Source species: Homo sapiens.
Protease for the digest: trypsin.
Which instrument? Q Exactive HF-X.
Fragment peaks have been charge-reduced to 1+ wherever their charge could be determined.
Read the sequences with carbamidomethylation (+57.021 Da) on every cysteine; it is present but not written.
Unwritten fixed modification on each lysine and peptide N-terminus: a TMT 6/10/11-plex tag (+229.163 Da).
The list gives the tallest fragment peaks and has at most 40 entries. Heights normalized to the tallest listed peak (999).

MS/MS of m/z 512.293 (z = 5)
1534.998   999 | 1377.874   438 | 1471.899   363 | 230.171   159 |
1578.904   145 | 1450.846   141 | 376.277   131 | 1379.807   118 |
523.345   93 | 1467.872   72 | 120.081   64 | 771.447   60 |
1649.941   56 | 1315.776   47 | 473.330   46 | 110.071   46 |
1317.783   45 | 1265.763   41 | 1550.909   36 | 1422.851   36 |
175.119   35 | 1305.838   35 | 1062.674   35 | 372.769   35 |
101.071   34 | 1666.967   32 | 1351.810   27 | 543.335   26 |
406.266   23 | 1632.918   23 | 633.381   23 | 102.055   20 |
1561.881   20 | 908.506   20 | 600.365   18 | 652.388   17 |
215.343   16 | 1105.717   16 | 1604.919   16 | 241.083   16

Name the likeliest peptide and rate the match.
ALELDHKNAQAQQEFK
Match probability: 0.99

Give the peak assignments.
{"101.07": "immonium Q", "102.06": "immonium E", "110.07": "immonium H", "120.08": "immonium F", "230.17": "whole tag", "376.28": "y1", "523.35": "y2", "543.34": "b3", "633.38": "b7^2+", "652.39": "y3", "771.45": "b5", "908.51": "b6", "1265.76": "b7", "1351.81": "a8", "1379.81": "b8", "1422.85": "a9", "1450.85": "b9", "1550.91": "a10", "1561.88": "b10-NH3", "1578.90": "b10", "1632.92": "b11-NH3", "1649.94": "b11"}